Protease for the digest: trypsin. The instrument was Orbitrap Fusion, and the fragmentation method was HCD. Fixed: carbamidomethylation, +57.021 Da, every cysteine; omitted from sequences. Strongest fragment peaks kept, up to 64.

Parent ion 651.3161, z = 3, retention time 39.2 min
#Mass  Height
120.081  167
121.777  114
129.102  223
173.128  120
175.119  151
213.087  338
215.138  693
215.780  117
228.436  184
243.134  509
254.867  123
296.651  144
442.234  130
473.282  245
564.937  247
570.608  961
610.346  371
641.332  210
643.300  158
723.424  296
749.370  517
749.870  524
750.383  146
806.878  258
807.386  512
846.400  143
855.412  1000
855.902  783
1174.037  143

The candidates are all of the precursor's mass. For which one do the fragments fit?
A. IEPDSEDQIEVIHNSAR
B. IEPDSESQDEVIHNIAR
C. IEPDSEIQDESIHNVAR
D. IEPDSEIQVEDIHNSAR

Best fit: B

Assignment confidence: very high
Peak identities:
- 175.119: y1
- 473.282: y4
- 610.346: y5
- 723.424: y6
- 641.332: y11^2+
- 749.370: y13^2+
- 806.878: y14^2+
- 855.412: y15^2+
- 570.608: y15^3+
- 243.134: b2
- 846.400: y15-H2O^2+
- 215.138: a2
- 213.087: int. PD
- 749.870: y13^2+ isotope